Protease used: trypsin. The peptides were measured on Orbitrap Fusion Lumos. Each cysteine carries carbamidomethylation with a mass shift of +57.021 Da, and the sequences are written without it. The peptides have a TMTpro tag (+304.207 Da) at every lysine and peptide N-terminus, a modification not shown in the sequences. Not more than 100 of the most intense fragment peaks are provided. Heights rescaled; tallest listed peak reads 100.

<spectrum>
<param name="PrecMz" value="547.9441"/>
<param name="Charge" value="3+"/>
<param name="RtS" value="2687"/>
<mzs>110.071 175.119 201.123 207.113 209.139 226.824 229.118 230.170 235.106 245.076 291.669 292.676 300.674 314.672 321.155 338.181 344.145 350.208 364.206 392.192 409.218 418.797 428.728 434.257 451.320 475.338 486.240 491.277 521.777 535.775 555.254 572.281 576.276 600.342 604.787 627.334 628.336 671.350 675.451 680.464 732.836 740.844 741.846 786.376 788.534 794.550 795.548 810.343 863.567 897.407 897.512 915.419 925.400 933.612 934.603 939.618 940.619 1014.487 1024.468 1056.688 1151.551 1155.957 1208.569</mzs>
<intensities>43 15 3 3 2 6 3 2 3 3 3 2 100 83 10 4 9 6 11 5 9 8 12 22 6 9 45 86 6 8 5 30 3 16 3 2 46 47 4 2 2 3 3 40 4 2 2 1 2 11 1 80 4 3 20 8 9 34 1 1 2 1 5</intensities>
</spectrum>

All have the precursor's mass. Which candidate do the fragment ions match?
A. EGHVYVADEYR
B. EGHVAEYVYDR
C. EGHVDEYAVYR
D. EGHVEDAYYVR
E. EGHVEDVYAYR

The peptide is EGHVEDVYAYR (E). b and y ions matched: 13 for A, 12 for B, 15 for C, 16 for D and 20 for E.

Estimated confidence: 0.99
Ions assigned: 110.071 (Imm-H) | 175.119 (y1) | 201.123 (VE-CO internal) | 207.113 (YA-CO internal) | 229.118 (VE internal) | 235.106 (YA internal) | 245.076 (ED internal) | 314.672 (b3 2+) | 321.155 (y2-NH3) | 338.181 (y2) | 344.145 (VED internal) | 364.206 (b4 2+) | 392.192 (y3-NH3) | 409.218 (y3) | 428.728 (b5 2+) | 434.257 (b1) | 486.240 (b6 2+) | 491.277 (b2) | 535.775 (b7 2+) | 555.254 (y4-NH3) | 572.281 (y4) | 576.276 (y9 2+) | 600.342 (a3) | 604.787 (y10 2+) | 628.336 (b3) | 671.350 (y5) | 786.376 (y6) | 897.407 (y7-H2O) | 915.419 (y7) | 1014.487 (y8) | 1151.551 (y9) | 1208.569 (y10)